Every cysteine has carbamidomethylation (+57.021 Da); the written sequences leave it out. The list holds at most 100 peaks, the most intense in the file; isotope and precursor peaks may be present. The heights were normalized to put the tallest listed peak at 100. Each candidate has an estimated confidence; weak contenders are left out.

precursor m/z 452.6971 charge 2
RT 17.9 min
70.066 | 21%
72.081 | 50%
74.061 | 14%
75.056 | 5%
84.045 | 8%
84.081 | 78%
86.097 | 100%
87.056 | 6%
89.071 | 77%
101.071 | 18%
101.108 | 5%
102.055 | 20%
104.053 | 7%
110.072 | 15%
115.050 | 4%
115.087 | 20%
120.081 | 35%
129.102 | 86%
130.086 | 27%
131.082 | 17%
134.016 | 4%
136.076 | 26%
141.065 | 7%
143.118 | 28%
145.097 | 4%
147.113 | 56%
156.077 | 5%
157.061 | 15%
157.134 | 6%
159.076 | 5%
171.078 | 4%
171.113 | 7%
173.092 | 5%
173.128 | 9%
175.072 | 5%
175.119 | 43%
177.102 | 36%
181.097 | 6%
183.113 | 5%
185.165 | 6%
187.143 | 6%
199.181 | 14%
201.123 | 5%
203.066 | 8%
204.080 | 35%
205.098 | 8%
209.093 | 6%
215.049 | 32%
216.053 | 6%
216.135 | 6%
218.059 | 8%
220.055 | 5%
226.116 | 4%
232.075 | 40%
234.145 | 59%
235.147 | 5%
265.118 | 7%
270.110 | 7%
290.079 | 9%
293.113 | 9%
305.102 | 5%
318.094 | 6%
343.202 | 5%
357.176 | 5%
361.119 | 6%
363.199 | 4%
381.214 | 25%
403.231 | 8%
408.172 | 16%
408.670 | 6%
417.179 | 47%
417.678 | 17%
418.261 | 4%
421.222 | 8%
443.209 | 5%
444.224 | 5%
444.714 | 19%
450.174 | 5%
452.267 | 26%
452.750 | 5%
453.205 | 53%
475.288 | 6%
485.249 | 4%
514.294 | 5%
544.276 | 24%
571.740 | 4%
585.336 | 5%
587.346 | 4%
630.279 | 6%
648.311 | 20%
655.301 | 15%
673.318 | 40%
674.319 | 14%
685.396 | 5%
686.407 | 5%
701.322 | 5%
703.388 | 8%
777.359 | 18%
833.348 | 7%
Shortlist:
* ACEYFSK (prob. 0.99)
PTMs: only the fixed ones
Elemental formula: C40H57N9O13S
Monoisotopic mass: 903.3797 Da
Protein's organism: Psylliodes chrysocephalus
Stretches of unproven order: none
Marked peaks: 84.05 imm E-H2O, 84.08 imm K-NH3, 101.11 imm K, 102.06 imm E, 120.08 imm F, 129.10 y(1)-H2O, 130.09 y(1)-NH3, 136.08 imm Y, 147.11 y(1), 204.08 a(2), 216.14 y(2)-H2O, 232.08 b(2), 234.15 y(2), 235.15 y(2) M+1, 361.12 b(3), 363.20 y(3)-H2O, 381.21 y(3), 408.17 y(6)-H2O²⁺, 408.67 y(6)-H2O²⁺ M+1, 417.18 y(6)²⁺, 417.68 y(6)²⁺ M+1, 544.28 y(4), 673.32 y(5), 674.32 y(5) M+1, 833.35 y(6)

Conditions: The biological material was derived from Psylliodes chrysocephalus. The peptides result from digestion with trypsin. Precursors were fragmented using HCD; instrument: Q Exactive.